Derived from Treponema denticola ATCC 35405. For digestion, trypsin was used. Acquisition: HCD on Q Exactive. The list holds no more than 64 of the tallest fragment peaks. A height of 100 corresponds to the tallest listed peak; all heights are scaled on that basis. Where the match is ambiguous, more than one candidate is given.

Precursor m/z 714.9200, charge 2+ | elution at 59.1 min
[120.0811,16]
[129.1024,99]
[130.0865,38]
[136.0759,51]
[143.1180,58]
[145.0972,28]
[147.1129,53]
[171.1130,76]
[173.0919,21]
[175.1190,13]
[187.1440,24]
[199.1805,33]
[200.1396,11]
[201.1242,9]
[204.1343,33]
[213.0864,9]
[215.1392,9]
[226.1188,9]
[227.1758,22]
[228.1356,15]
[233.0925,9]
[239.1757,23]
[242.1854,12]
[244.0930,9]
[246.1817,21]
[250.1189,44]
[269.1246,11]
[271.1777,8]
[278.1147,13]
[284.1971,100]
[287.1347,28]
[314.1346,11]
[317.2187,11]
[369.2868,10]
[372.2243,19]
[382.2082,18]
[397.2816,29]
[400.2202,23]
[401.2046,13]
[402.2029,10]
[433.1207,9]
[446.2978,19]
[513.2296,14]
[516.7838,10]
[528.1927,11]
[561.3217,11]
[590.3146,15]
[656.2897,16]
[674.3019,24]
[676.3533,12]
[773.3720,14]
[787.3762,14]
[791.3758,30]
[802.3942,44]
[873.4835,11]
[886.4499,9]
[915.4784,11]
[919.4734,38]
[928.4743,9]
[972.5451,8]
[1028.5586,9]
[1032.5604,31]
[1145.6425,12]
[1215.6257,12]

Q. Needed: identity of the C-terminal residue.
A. Lysine, K.

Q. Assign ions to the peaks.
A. y1-H2O+ (129.1024), y1-NH3+ (130.0865), a2+ (143.1180), y1+ (147.1129), b2+ (171.1130), y2+ (246.1817), b3+ (284.1971), a4+ (369.2868), b4+ (397.2816), internal DDDS (433.1207), y4+ (446.2978), y9++ (516.7838), y5+ (561.3217), y6+ (676.3533), y7-H2O+ (773.3720), y7+ (791.3758), y8+ (919.4734), y9+ (1032.5604), y10+ (1145.6425)

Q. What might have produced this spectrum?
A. AVIILKDDDSLVK
Probability: 99%

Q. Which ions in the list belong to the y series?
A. y1, y2, y4, y5, y6, y7, y8, y9 and y10.

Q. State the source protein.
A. Large ribosomal subunit protein uL4 (rplD, P61070), residues 151 to 163.

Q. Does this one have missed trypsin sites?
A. The count is 1, after K6.

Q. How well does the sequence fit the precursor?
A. Calc. m/z 714.9190, error +1.3 ppm.